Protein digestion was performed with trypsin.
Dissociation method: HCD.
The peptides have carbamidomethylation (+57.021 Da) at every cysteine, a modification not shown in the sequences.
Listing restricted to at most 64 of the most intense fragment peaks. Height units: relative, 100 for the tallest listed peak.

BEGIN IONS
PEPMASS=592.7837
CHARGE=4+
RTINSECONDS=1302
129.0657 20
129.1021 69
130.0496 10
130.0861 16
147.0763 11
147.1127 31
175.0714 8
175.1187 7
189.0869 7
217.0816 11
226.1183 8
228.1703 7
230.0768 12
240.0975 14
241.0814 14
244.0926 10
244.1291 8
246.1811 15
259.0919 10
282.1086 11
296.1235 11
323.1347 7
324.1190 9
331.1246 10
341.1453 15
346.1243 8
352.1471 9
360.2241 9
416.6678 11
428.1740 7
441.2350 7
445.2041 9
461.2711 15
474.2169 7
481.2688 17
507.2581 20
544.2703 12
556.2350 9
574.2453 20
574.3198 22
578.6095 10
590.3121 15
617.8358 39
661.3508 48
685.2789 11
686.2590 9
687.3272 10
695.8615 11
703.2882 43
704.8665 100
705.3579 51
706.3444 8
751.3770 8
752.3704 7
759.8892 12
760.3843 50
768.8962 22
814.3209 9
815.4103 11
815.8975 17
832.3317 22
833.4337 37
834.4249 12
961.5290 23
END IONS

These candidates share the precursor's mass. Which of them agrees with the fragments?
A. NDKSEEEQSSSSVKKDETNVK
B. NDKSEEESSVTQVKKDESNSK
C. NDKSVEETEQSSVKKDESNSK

(A)
The b and y ion matches total 21 for A, 10 for B and 4 for C.

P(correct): 99%
Interpreted peaks: y_1-H2O at 129.1021, y_1-NH3 at 130.0861, SS-CO internal at 147.0763, y_1 at 147.1127, SS internal at 175.0714, SE-CO internal at 189.0869, SE internal at 217.0816, y_2-H2O at 228.1703, b_2 at 230.0768, EE-H2O internal at 241.0814, DK internal at 244.1291, y_2 at 246.1811, EE internal at 259.0919, b_3-NH3 at 341.1453, SEE internal at 346.1243, b_6++ at 352.1471, y_3 at 360.2241, b_7++ at 416.6678, b_4-NH3 at 428.1740, y_12+++ at 441.2350, b_4 at 445.2041, y_4 at 461.2711, KSEE internal at 474.2169, y_8++ at 481.2688, b_5-H2O at 556.2350, b_5 at 574.2453, y_10++ at 574.3198, y_5 at 590.3121, y_11++ at 617.8358, y_12++ at 661.3508, b_6-H2O at 685.2789, b_6-NH3 at 686.2590, y_6-H2O at 687.3272, y_13-H2O++ at 695.8615, b_6 at 703.2882, y_13++ at 704.8665, y_14-H2O++ at 759.8892, y_14-NH3++ at 760.3843, y_14++ at 768.8962, b_7-H2O at 814.3209, b_7 at 832.3317, y_7 at 833.4337, y_8 at 961.5290